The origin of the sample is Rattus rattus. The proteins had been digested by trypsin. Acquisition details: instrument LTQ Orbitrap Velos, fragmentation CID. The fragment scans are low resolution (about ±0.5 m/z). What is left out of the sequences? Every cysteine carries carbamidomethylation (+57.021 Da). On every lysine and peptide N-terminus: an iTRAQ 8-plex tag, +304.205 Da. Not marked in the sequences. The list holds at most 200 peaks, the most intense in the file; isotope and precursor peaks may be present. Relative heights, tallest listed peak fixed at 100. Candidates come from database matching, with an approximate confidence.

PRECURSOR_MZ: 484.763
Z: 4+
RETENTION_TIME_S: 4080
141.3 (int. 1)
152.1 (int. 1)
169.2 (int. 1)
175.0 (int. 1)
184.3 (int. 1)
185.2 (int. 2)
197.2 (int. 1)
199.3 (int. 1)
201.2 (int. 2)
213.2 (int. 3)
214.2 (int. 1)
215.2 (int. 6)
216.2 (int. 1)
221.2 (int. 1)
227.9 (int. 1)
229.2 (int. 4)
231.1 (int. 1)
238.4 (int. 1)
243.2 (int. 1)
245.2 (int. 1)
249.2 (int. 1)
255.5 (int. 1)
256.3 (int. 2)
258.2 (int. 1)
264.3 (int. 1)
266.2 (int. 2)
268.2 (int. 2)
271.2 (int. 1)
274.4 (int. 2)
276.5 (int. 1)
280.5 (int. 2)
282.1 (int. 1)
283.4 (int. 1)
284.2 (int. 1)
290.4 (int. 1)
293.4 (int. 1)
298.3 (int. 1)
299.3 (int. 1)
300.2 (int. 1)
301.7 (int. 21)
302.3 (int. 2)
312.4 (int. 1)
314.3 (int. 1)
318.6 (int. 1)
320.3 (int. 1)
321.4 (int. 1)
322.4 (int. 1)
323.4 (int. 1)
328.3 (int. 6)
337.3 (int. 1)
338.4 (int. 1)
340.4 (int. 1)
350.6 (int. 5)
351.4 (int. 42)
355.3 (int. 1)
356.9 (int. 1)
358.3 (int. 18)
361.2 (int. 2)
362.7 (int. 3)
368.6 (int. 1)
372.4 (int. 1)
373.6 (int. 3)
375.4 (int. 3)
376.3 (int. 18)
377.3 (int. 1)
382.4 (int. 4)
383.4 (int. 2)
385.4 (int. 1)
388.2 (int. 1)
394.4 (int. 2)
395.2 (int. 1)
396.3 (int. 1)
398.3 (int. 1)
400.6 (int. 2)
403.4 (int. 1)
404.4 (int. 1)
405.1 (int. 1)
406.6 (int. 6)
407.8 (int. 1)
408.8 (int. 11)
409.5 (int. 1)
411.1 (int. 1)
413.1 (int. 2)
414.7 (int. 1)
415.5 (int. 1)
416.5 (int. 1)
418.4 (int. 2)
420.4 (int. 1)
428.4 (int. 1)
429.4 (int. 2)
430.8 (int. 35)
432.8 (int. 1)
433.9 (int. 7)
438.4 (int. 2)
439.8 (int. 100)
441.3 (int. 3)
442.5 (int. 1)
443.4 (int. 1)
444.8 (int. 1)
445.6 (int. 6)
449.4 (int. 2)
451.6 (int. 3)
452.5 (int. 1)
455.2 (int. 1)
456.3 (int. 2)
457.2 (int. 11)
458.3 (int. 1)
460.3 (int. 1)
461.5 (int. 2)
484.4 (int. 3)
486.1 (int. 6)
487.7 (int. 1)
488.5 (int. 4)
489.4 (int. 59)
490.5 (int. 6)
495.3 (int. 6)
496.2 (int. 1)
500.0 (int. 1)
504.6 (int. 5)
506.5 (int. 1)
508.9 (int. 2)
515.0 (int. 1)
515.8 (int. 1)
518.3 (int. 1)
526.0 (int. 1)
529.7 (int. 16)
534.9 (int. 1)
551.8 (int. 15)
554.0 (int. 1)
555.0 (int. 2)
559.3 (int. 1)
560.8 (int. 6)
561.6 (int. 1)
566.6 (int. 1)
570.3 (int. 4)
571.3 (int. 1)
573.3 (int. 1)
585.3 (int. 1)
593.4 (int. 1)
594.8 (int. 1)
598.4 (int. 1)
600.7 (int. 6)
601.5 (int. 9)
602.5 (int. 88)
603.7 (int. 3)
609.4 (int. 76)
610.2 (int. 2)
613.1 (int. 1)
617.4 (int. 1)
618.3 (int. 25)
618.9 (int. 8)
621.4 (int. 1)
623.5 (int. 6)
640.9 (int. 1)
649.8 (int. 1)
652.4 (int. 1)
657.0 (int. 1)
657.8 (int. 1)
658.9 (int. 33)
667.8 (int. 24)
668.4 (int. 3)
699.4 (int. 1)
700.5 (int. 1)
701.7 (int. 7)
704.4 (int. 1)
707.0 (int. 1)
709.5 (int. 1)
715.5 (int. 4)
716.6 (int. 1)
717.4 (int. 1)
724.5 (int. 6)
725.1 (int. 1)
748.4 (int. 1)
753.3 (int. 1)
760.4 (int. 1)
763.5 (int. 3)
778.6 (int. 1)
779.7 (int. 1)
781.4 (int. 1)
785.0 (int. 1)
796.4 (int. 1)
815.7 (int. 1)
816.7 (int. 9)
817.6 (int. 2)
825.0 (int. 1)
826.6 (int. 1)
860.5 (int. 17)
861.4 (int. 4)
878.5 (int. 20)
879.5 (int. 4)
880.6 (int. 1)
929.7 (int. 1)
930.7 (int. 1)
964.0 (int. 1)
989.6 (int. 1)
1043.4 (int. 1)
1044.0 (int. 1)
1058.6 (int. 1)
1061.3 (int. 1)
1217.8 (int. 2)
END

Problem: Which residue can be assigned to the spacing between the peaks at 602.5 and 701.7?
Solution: The difference is 99.2, which corresponds to valine (V), residue mass 99.1.

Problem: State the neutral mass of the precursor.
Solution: 1935.023 Da [(m/z − 1.00728) × 4].

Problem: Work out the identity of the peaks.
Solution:
y8	878.5
y8 2+	439.8
y10 2+	560.8
y11 2+	618.3
y12 2+	667.8
b1	376.3
b2	489.4
b3	602.5
b4	701.7
b4 2+	351.4
b5	816.7
b5 2+	408.8
b7 2+	529.7
y2-H2O	256.3
y8-H2O	860.5
y8-H2O 2+	430.8
y9-H2O 2+	495.3
y10-H2O 2+	551.8
y11-H2O 2+	609.4
y12-H2O 2+	658.9
y13-H2O 2+	715.5
a2	461.5
b1 isotope	377.3
b2 isotope	490.5
b3 isotope	603.7
b5 isotope	817.6
y8 isotope	879.5

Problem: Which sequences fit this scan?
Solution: AILVDLEPGTM(+15.99)DSVR
How sure: 0.99